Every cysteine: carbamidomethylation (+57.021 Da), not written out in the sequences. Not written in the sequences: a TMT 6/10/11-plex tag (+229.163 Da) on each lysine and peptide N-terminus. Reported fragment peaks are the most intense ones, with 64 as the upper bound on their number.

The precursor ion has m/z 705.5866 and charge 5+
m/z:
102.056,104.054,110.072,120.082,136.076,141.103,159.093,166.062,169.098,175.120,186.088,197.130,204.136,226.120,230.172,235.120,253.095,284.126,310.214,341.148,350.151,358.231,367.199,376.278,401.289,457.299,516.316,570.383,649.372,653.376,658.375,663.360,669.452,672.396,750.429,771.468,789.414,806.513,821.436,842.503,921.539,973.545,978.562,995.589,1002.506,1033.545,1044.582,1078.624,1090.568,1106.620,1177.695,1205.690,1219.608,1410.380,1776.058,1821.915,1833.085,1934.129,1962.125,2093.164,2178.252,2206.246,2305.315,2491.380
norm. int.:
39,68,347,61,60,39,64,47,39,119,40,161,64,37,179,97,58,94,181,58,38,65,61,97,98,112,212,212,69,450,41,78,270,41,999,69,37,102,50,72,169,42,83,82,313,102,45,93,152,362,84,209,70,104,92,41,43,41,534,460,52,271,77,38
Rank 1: QVLVHDGQVVNKGEMIVEGPADPHDILR
Confidence in the match: 99%
Modifications: only the fixed ones; Monoisotopic mass: 3522.9023 Da; Intensity explained: 78%; Protein: DNA-directed RNA polymerase subunit beta' (rpoC, Q0K607)
Matched peaks: y6 750.429, b14 1962.125, b15 2093.164, y5 653.376, b8 1106.620, H immonium 110.072, b16 2206.246, b4 669.452, y4 516.316, b3 570.383, b9 1205.690, whole tag 230.172, b6 921.539, y10 1090.568, y1 175.120, b2 457.299, b5 806.513, y9 1033.545, y3 401.289, int. PH 235.120, int. EGP 284.126, a8 1078.624, b12 1776.058, a9 1177.695, b7 978.562, b17 2305.315, y11 1219.608, M immonium 104.054, b1 358.231, int. GPAD 341.148, int. HD 253.095, a16 2178.252, b13 1833.085, a14 1934.129, int. NKGE 658.375, int. GQ 186.088, int. PA 169.098, int. PA-CO 141.103, E immonium 102.056, b19 2491.380, int. GPA 226.120

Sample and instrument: The sample was sourced from Cupriavidus necator H16. Sample conditions: strain: H16; material: cells. Digest: trypsin. Spectra from Q Exactive. Peaks come from MaxQuant's processed lists, in which most multiply charged fragments are given as 1+.